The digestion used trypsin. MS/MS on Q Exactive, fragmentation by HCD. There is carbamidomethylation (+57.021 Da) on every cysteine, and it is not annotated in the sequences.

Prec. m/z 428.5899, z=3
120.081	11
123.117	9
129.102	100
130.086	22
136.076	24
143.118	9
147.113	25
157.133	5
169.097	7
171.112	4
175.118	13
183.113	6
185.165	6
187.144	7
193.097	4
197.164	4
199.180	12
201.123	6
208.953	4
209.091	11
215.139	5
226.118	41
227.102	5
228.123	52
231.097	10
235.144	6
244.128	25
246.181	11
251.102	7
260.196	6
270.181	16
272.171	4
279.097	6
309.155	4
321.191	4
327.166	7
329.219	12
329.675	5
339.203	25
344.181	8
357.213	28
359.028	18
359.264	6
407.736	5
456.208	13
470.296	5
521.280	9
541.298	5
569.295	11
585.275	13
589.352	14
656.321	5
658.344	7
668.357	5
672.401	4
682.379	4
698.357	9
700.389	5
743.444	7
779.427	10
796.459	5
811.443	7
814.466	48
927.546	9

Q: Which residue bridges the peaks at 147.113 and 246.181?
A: The spacing of 99.068 matches valine (V), whose residue mass is 99.068.

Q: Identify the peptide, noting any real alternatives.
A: IDKLPQTELVK
Assignment confidence: confident

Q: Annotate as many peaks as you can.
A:
147.113	y_1
246.181	y_2
359.264	y_3
589.352	y_5
814.466	y_7
407.736	y_7²⁺
927.546	y_8
357.213	b_3
470.296	b_4
796.459	b_7
129.102	y_1-H2O
130.086	y_1-NH3
700.389	y_6-NH3
339.203	b_3-H2O
779.427	b_7-NH3
201.123	a_2
329.219	a_3
309.155	int(PQT-H2O)
327.166	int(PQT)
344.181	int(TEL)
456.208	int(PQTE)
569.295	int(PQTEL)
668.357	int(PQTELV)